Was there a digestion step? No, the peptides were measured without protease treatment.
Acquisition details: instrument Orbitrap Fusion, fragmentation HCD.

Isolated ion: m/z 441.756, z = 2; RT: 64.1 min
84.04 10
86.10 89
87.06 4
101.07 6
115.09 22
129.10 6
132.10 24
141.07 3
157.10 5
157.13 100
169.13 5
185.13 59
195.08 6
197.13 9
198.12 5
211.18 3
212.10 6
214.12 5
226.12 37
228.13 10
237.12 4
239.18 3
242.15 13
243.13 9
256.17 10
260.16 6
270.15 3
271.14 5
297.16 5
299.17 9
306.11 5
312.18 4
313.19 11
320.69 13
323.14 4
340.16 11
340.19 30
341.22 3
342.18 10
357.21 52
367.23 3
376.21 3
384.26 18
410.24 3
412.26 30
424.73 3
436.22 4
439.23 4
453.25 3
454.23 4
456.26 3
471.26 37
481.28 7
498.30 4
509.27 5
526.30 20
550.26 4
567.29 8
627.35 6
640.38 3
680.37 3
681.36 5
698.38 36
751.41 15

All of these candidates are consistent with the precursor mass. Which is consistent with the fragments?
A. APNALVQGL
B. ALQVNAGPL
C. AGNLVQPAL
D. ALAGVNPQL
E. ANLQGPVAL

D. Ion matches (b and y): 2 for A, 9 for B, 3 for C, 12 for D and 4 for E.

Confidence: confident
Interpreted peaks: 84.04 [Imm-Q-NH3], 86.10 [Imm-L/I], 87.06 [Imm-N], 101.07 [Imm-Q], 129.10 [GV-CO internal], 132.10 [y1], 157.10 [GV internal], 157.13 [a2], 185.13 [b2], 198.12 [PQ-CO internal], 212.10 [NP internal], 214.12 [VN internal], 226.12 [PQ internal], 228.13 [AGV internal], 242.15 [y2-H2O], 243.13 [y2-NH3], 256.17 [b3], 260.16 [y2], 271.14 [GVN internal], 313.19 [b4], 340.16 [NPQ internal], 340.19 [y3-NH3], 341.22 [LAGV internal], 342.18 [AGVN internal], 357.21 [y3], 384.26 [a5], 412.26 [b5], 439.23 [VNPQ internal], 453.25 [y4-H2O], 454.23 [y4-NH3], 471.26 [y4], 498.30 [a6], 509.27 [b6-NH3], 526.30 [b6], 627.35 [y6], 681.36 [y7-NH3], 698.38 [y7], 751.41 [b8]